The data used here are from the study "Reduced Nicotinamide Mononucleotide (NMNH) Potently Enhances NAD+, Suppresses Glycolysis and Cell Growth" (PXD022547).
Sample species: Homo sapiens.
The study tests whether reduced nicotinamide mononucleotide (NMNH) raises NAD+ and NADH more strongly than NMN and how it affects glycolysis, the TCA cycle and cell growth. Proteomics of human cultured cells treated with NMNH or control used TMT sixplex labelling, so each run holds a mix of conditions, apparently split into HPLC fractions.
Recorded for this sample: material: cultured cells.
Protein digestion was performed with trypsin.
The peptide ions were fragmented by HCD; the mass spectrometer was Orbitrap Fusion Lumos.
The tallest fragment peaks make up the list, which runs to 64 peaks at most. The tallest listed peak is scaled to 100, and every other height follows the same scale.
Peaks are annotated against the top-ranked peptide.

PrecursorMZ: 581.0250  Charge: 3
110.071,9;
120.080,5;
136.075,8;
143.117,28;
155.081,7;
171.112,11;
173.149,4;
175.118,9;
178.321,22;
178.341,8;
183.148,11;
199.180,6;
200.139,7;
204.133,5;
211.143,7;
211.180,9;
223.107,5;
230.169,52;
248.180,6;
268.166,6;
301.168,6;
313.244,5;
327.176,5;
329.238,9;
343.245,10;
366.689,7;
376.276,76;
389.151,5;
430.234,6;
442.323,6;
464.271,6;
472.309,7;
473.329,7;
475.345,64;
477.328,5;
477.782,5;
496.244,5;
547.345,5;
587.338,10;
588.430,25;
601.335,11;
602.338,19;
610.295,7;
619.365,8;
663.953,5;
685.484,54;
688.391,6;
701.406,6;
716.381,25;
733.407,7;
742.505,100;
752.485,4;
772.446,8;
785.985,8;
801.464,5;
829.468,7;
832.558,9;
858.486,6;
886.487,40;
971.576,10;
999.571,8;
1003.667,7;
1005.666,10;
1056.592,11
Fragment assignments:
y1 376.276
y2 475.345
y3 588.430
y4 685.484
y4 2+ 343.245
y5 742.505
y8 2+ 663.953
y10 2+ 785.985
b2 171.112
b5 772.446
b6 886.487
b7 999.571
b8 1056.592
a2 143.117
a6 858.486
a7 971.576
int. GP 155.081
int. PL-CO 183.148
int. PL 211.143
int. IGP 268.166
int. K(+229.16)N 472.309
int. DK(+229.16)N 587.338
int. EDK(+229.16) 602.338
int. VEDK(+229.16) 701.406
int. EDK(+229.16)N 716.381
tag ion 230.169
Rank 1: AVEDK(+229.16)NIGPLVK(+229.16)
Probability correct: 99%
Modifications: a TMT 6/10/11-plex tag on K5 and a TMT 6/10/11-plex tag on K12; Chemical formula: C73[13C]8H139N17[15N]2O22; Error: -1.1 ppm; Bond coverage: 9 of 11; Species: Homo sapiens; Observed mass: 1740.053 Da; Residues whose order the peaks leave open: A1-V2, E3-D4